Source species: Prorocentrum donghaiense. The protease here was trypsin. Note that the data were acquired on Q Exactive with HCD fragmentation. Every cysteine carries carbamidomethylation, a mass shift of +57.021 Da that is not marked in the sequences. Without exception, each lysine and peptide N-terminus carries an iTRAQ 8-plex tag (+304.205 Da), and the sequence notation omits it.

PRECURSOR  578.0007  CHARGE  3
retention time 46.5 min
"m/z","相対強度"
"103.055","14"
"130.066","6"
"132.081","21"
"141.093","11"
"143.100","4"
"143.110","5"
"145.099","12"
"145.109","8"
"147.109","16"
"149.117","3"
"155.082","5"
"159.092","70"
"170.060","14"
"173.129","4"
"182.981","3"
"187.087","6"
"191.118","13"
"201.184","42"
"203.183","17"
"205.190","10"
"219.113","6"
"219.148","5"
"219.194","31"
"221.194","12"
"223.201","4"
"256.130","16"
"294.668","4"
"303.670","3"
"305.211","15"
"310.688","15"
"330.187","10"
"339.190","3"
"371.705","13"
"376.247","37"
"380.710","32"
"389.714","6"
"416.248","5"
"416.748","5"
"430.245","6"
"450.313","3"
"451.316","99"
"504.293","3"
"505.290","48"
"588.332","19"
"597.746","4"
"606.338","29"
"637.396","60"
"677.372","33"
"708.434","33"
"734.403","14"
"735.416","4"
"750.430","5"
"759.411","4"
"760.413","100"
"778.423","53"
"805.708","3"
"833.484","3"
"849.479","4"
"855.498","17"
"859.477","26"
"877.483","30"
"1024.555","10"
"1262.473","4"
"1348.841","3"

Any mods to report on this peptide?
None.

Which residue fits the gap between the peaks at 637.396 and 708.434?
That is a gap of 71.038, so it matches alanine (A) (residue mass 71.037).

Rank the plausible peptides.
AETATVFAWK
Reliability: high, 99%

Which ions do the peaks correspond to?
159.092 immonium W, 191.118 internal FA-CO, 219.113 internal FA, 305.211 cleaved tag, 310.688 y_2-NH3^2, 376.247 b_1, 451.316 y_1, 505.290 b_2, 588.332 b_3-H2O, 606.338 b_3, 637.396 y_2, 677.372 b_4, 708.434 y_3, 750.430 a_5, 760.413 b_5-H2O, 778.423 b_5, 855.498 y_4, 859.477 b_6-H2O, 877.483 b_6, 1024.555 b_7

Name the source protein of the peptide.
Adenosylhomocysteinase (PCOR1329_LOCUS32417, A0ABN9STF1, Prorocentrum cordatum), residues 92 to 101.